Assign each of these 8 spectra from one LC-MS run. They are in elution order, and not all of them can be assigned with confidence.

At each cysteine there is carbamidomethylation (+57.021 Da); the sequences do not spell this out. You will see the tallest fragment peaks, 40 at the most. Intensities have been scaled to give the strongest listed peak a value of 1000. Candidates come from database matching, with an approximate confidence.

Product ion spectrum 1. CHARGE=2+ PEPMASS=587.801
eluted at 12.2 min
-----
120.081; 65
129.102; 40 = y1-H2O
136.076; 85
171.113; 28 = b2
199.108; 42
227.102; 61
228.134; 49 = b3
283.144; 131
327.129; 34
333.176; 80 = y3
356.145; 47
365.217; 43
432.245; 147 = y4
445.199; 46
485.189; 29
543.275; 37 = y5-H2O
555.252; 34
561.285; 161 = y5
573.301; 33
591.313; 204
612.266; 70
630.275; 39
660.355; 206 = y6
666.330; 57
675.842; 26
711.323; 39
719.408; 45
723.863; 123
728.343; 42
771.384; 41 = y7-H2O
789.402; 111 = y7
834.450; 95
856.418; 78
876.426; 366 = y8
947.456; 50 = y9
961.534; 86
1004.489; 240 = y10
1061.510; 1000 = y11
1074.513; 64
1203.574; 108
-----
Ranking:
* IGGASEVEVGEK (prob. 0.99)
PTMs: none
Chemical formula: C49H83N13O20
Theoretical neutral mass: 1173.5877 Da
Explained intensity: 60%
Bond coverage: 9 of 11
Protein match: Uncharacterized protein (PPAR00522_LOCUS16355, A0A7S0YJP8)
Observed mass: 1173.587 Da
Stretches of unproven order: G10-K12

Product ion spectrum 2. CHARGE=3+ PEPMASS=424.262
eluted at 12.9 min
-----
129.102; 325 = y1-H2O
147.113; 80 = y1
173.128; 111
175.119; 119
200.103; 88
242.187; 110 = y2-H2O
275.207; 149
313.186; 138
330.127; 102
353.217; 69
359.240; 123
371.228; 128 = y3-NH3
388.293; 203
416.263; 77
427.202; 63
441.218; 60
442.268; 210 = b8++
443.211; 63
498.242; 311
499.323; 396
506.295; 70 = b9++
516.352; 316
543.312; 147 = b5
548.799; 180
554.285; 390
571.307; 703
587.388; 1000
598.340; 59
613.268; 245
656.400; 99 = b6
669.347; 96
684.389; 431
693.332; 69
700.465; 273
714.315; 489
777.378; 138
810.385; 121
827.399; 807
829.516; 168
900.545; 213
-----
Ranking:
* TAEKLLLNQLK (prob. 0.80)
Observed mass: 1269.764 Da

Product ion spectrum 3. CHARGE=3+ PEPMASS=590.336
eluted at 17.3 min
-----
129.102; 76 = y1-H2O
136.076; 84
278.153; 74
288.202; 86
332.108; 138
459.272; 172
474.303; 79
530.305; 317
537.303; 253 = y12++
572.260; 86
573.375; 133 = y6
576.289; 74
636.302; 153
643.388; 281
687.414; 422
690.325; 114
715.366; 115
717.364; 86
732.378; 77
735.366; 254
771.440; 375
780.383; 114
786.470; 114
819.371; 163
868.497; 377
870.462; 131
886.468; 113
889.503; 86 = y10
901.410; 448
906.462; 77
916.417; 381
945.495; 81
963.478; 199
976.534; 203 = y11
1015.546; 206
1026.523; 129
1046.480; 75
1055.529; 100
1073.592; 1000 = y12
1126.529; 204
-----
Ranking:
* AVNANIIPSSTGAAKAVGK (prob. 0.60)
Observed mass: 1767.986 Da

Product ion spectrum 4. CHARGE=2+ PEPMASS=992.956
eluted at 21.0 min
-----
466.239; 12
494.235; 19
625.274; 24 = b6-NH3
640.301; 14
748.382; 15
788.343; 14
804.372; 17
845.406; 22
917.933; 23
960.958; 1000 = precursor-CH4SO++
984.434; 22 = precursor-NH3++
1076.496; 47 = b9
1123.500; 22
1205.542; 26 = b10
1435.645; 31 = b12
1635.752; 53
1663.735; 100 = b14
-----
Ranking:
* LAEQAERYDEMVVEM(ox)R (prob. 0.80)
* LAEQAERYDEM(ox)VVEMR (prob. 0.10)
Same sequence; the site is what is uncertain.
Protein match: 14-3-3 domain-containing protein (PPAR00522_LOCUS3004, A0A7S0YEX3)
Observed mass: 1983.897 Da

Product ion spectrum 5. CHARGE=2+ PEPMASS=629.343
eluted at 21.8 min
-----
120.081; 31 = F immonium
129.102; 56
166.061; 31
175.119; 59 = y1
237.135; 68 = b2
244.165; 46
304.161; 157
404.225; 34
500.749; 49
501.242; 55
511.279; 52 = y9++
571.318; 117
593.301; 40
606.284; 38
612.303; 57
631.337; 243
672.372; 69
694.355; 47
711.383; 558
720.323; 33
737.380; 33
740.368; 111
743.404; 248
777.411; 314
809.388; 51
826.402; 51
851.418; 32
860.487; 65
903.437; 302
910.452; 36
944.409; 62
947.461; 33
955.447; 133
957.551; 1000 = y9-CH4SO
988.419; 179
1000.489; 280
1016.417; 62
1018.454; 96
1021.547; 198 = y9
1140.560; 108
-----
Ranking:
* VHPM(ox)TIIAGFR (prob. 0.60)
Observed mass: 1256.671 Da

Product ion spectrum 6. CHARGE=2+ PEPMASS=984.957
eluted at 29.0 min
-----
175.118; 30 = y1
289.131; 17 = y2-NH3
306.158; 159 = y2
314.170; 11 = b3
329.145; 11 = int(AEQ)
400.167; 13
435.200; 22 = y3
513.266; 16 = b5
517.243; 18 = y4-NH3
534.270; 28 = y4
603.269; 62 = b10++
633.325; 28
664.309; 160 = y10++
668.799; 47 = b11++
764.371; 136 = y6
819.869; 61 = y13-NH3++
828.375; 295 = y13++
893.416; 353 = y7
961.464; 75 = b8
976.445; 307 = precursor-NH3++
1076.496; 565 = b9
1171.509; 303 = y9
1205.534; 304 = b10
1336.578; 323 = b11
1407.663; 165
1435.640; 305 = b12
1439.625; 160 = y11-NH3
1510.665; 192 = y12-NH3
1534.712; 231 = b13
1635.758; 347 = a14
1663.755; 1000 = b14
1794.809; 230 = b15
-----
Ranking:
* LAEQAERYDEMVVEMR (prob. 0.99)
PTMs: none
Chemical formula: C82H133N23O29S2
Theoretical neutral mass: 1967.9081 Da
Explained intensity: 97%
Bond coverage: 12 of 15
Protein match: 14-3-3 domain-containing protein (PPAR00522_LOCUS3004, A0A7S0YEX3)
Observed mass: 1967.899 Da
Stretches of unproven order: L1-E3, Q4-A5

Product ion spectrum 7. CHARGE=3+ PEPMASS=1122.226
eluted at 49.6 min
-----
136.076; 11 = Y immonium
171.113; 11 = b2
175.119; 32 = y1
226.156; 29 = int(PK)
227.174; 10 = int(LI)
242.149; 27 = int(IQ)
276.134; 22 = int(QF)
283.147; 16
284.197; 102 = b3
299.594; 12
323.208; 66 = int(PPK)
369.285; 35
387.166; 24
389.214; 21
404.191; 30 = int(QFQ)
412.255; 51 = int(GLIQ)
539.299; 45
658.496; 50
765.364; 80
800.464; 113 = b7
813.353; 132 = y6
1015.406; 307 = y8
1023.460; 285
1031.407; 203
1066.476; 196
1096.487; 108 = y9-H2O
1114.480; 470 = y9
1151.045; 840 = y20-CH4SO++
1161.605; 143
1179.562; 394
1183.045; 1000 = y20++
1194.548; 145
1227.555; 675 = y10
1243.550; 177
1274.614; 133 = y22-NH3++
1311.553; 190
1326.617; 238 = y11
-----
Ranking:
* IGLIQFQISPPKPDM(ox)ENNVIVSDYTQMDR (prob. 0.90)
PTMs: oxidation on M15
Chemical formula: C147H234N38O48S2
Theoretical neutral mass: 3363.6479 Da
Explained intensity: 69%
Bond coverage: 10 of 28
Protein match: T-complex protein 1 subunit delta (PPAR00522_LOCUS16894, A0A7S0VJK2)
Observed mass: 3363.656 Da
Stretches of unproven order: I1-G2, I4-Q7, I8-S9, P10-N18, S22-D23, Y24-D28

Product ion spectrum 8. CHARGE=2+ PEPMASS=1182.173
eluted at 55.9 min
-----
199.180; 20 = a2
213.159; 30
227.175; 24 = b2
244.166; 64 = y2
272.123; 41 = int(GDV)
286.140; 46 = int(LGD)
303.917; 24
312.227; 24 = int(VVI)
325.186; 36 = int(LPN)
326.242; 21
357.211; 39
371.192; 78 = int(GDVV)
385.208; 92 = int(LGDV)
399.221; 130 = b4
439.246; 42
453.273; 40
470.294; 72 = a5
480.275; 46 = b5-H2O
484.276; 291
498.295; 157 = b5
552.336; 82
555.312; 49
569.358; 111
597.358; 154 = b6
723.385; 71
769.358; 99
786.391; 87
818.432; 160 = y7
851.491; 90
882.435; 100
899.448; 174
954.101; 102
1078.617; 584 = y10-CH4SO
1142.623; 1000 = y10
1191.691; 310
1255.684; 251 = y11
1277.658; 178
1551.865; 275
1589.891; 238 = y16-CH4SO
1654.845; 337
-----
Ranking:
* LLGDVVIANGGVLPNINSM(ox)LLPK (prob. 0.90)
PTMs: oxidation on M19
Chemical formula: C106H183N27O31S
Theoretical neutral mass: 2362.3294 Da
Explained intensity: 56%
Bond coverage: 8 of 22
Protein match: Histone H2A (PPAR00522_LOCUS13584, A0A7S0V360)
Observed mass: 2362.331 Da
Stretches of unproven order: G3-D4, I7-V12, P14-I16, N17-L21, P22-K23

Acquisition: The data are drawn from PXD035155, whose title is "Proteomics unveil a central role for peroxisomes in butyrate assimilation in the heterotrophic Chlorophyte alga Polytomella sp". Species of origin: Polytomella sp. SAG 198.80. Sample details: strain: SAG 198.80; material: cells; medium: HBP medium with butyrate (1 gC/L); time: exponential growth phase. For digestion, trypsin was used. Note that the instrument was Q Exactive HF.